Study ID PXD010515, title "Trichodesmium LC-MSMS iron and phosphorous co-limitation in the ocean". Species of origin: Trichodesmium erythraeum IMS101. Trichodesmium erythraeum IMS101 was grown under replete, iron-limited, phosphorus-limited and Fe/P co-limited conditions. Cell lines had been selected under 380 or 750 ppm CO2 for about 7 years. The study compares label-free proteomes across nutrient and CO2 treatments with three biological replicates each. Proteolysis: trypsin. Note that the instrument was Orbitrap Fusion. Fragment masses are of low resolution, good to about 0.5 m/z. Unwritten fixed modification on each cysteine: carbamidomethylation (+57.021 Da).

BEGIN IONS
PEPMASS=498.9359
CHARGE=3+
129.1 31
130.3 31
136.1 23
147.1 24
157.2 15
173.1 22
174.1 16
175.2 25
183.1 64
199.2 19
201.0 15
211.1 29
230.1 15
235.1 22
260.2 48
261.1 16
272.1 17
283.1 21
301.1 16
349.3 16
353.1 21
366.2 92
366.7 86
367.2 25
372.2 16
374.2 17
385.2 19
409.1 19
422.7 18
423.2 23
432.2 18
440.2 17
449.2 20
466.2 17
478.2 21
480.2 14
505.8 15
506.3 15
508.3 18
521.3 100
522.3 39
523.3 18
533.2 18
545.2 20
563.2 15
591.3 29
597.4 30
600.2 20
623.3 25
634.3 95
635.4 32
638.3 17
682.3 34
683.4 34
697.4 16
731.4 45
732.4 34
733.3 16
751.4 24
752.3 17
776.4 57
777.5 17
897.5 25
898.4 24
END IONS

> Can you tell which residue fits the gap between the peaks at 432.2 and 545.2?
gap=113.0; residue=leucine or isoleucine (L/I); residue mass=113.1

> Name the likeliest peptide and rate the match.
{"DGQAILSQHIGDLK": 0.99}

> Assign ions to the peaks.
- y1-H2O, 129.1
- y1, 147.1
- b2, 173.1
- y2, 260.2
- b3-H2O, 283.1
- b3, 301.1
- b4, 372.2
- y4, 432.2
- y8²⁺, 449.2
- y9²⁺, 505.8
- y5, 545.2
- y6, 682.3
- y8, 897.5

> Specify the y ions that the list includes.
y1, y2, y4, y5, y6, y8 and y9.

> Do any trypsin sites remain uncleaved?
No, none.

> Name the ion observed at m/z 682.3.
Assignment for m/z 682.3: y6, i.e. the last 6 residues (HIGDLK), charge 1+.